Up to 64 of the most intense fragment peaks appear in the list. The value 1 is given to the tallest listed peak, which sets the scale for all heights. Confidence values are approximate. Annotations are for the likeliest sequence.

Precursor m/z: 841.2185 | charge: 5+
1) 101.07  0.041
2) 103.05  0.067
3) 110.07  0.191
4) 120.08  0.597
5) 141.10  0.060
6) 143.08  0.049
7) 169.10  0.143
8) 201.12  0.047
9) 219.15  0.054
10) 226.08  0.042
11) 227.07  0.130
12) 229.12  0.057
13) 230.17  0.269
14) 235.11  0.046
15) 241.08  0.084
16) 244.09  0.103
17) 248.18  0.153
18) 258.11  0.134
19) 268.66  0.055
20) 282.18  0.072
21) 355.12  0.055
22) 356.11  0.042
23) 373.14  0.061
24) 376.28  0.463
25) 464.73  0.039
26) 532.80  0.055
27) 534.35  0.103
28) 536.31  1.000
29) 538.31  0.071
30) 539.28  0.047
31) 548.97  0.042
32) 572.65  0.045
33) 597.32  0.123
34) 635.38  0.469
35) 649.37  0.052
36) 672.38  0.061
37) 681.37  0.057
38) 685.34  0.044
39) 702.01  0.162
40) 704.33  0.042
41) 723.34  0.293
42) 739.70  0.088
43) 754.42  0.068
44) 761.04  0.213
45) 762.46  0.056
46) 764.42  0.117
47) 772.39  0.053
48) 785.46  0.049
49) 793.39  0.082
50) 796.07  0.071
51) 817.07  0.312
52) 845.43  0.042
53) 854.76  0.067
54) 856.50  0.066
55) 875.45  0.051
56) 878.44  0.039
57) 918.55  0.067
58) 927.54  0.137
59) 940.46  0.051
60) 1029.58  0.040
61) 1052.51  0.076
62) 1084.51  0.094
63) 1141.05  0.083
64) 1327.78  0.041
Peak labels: 101.07 [Imm-Q]; 110.07 [Imm-H]; 120.08 [Imm-F]; 230.17 [cleaved tag]; 258.11 [int(AAD)]; 268.66 [y2^2]; 282.18 [int(LPA)]; 355.12 [int(EDQ-H2O)]; 373.14 [int(EDQ)]; 376.28 [y1]; 536.31 [y2]; 539.28 [int(PAIAAD)]; 635.38 [y3]; 764.42 [y4]; 875.45 [y5-NH3]
Proposed peptide: (+229.16)-K(+100.02)AHC(+57.02)LSEVEHDTM(+15.99)PADLPAIAADFVEDQEVC(+57.02)K(+229.16) at M+2
Est. probability: 0.30
Measured neutral mass: 4201.056 Da (M+2 peak)

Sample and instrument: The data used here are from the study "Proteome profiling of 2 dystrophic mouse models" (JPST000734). The material is from Mus musculus. Proteome profiling of tibialis anterior muscle from wild-type C57BL/6 mice and two dystrophin-deficient Duchenne muscular dystrophy models (mdx and mdx52) at three ages, with three mice per group. Each age was analysed as one TMT10 set containing all three genotypes, then fractionated by peptide isoelectric focusing. Recorded for this sample: strain: C57BL/6 background; material: tibialis anterior muscle; health: mixed: healthy and Duchenne muscular dystrophy models; time: 80 weeks of age; multiplexed genotypes: wild type, mdx, mdx52 (3 mice each); fraction: IEF fraction 38. The sample was digested using trypsin. How were the spectra acquired? On Q Exactive, using HCD.